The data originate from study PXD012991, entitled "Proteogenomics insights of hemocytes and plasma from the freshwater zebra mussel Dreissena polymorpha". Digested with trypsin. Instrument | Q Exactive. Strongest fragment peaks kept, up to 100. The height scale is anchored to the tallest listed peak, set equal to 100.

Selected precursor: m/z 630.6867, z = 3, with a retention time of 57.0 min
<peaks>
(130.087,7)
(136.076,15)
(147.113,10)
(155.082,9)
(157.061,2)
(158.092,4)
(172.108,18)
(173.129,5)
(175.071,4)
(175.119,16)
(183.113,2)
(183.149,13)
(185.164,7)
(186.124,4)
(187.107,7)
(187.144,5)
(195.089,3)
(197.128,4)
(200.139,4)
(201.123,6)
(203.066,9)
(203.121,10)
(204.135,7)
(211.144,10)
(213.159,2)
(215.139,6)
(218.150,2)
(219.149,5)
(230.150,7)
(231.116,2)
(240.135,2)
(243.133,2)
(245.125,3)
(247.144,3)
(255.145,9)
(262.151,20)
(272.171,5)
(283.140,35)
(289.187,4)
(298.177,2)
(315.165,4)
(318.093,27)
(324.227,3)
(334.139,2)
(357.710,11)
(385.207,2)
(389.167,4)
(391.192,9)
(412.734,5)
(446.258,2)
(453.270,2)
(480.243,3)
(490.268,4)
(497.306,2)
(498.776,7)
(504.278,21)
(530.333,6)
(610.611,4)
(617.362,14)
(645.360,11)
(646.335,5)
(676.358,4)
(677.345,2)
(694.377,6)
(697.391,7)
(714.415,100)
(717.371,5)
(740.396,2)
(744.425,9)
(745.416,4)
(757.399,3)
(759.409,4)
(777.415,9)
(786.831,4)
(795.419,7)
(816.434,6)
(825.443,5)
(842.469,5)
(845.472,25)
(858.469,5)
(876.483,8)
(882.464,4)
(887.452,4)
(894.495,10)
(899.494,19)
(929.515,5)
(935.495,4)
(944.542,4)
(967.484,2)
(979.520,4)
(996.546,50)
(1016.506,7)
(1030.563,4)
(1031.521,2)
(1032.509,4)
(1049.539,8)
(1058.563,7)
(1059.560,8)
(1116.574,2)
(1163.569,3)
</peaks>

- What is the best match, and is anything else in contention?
  TKYSTLTVPGQPLLESR (prob. 0.90)

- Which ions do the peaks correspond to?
  136.076 is immonium Y, 155.082 is internal-PG, 158.092 is y1-NH3, 173.129 is internal-TV-CO, 175.119 is y1, 183.113 is internal-TV-H2O, 183.149 is internal-PL-CO, 187.144 is internal-TL-CO, 197.128 is internal-VP, 201.123 is internal-TV, 211.144 is internal-PL, 215.139 is internal-TL, 230.150 is b2, 243.133 is internal-LE, 245.125 is y2-NH3, 262.151 is y2, 283.140 is internal-PGQ, 298.177 is internal-TVP, 324.227 is internal-PLL, 357.710 is y6^2, 391.192 is y3, 412.734 is y7-H2O^2, 453.270 is internal-PLLE, 480.243 is b4, 490.268 is y9-NH3^2, 498.776 is y9^2, 504.278 is y4, 617.362 is y5, 677.345 is b6-NH3, 694.377 is b6, 697.391 is y6-NH3, 714.415 is y6, 777.415 is b7-H2O, 795.419 is b7, 825.443 is y7-NH3, 842.469 is y7, 858.469 is b16^2, 876.483 is b8-H2O, 882.464 is y8-NH3, 894.495 is b8, 899.494 is y8, 979.520 is y9-NH3, 996.546 is y9, 1030.563 is b10-H2O

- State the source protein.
  protein kinase C (DPMN_096446, A0A9D4L9S1), residues 134 to 150.